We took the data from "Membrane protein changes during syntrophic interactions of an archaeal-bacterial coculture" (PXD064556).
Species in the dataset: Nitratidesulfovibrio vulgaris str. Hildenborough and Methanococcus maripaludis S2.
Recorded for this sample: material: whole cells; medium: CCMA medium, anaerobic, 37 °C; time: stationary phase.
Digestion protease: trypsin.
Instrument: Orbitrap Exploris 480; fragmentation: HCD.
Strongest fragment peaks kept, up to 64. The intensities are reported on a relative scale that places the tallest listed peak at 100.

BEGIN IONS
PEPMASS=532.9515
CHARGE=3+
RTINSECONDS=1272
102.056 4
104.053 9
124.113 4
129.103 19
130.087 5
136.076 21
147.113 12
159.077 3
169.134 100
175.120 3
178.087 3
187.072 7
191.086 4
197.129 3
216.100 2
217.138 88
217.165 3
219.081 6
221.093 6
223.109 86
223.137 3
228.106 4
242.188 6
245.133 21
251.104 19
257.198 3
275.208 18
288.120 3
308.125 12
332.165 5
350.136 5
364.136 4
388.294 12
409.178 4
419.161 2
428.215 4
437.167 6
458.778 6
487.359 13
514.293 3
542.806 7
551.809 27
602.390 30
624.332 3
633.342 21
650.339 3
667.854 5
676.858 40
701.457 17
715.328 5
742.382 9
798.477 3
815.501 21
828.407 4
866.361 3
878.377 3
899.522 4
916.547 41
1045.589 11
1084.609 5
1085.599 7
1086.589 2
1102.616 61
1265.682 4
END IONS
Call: LMSYGETNVDVIKK
Probability correct: 0.50
Alternatives: LMSYGETNVDVLKK 0.50
These differ only by I and L, which have the same mass.
Observed mass: 1595.833 Da
Peak assignments, taking the likeliest candidate:
102.056: Imm-E
104.053: Imm-M
129.103: y1-H2O
130.087: y1-NH3
136.076: Imm-Y
147.113: y1
159.077: internal GE-CO
187.072: internal GE
191.086: internal MS-CO
216.100: internal TN
217.138: a2
219.081: internal MS
221.093: internal YG
223.109: internal SY-CO
242.188: internal IK
245.133: b2
251.104: internal SY
257.198: y2-H2O
275.208: y2
288.120: internal GET
308.125: internal SYG
332.165: b3
350.136: internal YGE
388.294: y3
428.215: internal NVDV
437.167: internal SYGE
458.778: y8++
487.359: y4
514.293: y9-H2O++
542.806: y10-H2O++
551.809: y10++
602.390: y5
624.332: y11-H2O++
633.342: y11++
667.854: y12-H2O++
676.858: y12++
701.457: y6
742.382: y13++
798.477: y7-NH3
815.501: y7
878.377: b8-H2O
899.522: y8-NH3
916.547: y8
1045.589: y9
1084.609: y10-H2O
1102.616: y10
1265.682: y11